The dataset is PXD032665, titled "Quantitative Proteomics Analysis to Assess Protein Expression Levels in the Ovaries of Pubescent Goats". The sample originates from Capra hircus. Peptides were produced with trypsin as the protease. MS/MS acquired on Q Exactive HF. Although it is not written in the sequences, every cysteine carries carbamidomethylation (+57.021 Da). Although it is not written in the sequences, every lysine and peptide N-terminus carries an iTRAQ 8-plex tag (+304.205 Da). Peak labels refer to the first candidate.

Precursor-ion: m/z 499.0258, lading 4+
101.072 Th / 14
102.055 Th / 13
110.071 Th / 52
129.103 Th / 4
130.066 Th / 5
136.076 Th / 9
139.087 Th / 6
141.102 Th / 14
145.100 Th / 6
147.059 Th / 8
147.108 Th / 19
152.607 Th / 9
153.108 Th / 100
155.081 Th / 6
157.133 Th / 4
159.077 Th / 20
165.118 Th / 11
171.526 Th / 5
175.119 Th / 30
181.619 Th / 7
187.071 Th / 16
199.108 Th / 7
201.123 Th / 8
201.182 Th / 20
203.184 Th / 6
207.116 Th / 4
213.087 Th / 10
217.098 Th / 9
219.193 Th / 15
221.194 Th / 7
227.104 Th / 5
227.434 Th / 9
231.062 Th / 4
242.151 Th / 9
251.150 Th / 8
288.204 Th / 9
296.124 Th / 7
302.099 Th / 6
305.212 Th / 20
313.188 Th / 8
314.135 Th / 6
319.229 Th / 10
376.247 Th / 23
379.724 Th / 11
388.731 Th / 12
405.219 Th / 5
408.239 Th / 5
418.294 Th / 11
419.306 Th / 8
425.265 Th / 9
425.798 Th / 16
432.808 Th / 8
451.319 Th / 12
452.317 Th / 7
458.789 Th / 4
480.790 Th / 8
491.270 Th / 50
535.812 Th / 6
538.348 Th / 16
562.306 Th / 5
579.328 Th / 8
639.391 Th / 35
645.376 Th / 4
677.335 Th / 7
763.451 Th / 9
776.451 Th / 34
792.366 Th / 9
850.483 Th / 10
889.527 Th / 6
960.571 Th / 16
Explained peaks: y1+ +R = 175.119, y2+ +L = 288.204, y3+ +H = 425.265, y4+ +L = 538.348, y5+ +T = 639.391, y6+ +H = 776.451, y6++ = 388.731, y7+ +L = 889.527, y8+ +A = 960.571, y8++ = 480.790, b1+ +A = 376.247, b2+ +N(deam) = 491.270, b3+ +A = 562.306, b4+ +D = 677.335, b5+ +D = 792.366, y3-NH3+ = 408.239, y6-H2O++ = 379.724, y9-H2O++ = 535.812, int(N(deam)AD) = 302.099, int(LQA) = 313.188, immonium Q = 101.072, immonium H = 110.071, tag ion = 305.212
Leading candidate: AN(deam)ADDLQALHTLHLR [0.99]
PTMs: deamidation on N2
Formula: C79[13C]7H141N26[15N]O27
Calculated mass: 1992.0695 Da
Intensity explained: 43%
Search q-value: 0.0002
Measured neutral mass: 1992.074 Da
Order not fixed by the main ion series: L6-Q7